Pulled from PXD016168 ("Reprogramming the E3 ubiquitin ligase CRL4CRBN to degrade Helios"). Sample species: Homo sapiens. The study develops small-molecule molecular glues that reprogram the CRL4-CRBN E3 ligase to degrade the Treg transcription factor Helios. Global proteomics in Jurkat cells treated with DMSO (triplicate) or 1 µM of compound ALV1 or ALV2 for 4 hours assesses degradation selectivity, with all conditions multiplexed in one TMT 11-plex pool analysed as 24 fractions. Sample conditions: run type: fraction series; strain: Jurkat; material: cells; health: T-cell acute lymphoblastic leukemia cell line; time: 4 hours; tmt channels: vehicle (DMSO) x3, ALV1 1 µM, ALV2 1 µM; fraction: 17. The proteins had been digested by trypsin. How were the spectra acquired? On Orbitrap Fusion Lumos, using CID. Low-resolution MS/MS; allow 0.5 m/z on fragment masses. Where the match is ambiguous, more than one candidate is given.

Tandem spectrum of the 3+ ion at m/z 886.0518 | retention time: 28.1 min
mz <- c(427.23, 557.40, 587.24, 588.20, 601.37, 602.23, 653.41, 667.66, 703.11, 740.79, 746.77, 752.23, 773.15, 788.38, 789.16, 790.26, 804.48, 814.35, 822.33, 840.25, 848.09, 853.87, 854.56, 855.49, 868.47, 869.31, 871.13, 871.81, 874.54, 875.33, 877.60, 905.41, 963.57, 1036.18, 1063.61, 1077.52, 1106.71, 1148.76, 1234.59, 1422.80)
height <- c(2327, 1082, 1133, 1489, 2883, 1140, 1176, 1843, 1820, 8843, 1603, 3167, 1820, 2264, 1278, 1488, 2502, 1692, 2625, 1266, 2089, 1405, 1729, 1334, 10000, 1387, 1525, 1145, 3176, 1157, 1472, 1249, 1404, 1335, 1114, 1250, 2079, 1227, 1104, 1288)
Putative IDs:
1) (+229.16)-DVLSC(+57.02)TGTSNSASANSSGGSC(+57.02)PSSH [99%]
PTMs: a TMT 6/10/11-plex tag on the N-terminus, carbamidomethylation on C5 and carbamidomethylation on C21 | Molecular formula: C99[13C]4H167N32[15N]O45S2 | Monoisotopic mass: 2655.1340 Da | Matched intensity: 29% | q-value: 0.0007 | Protein match: Nuclear receptor coactivator 1 (NCOA1, Q15788) | Location: 656-680 | Observed mass: 2655.134 Da | Stretches of unproven order: D1-L3, S4-C5, G7-T8, S9-S11, S13-S17, G19-S20, P22-H25
What each peak is: b5 (804.48) | y4 (427.23) | y8 (788.38) | y18++ or b15++ (848.09) | b21-H2O++ or y23++ (1106.71) | b12-H2O++ (703.11) | a6 (877.60) | b18++ (963.57) | b12 (1422.80) | b6 (905.41) | y14++ (653.41) | y5 (587.24) | b8 (1063.61) | y13 (1234.59) | b3 (557.40)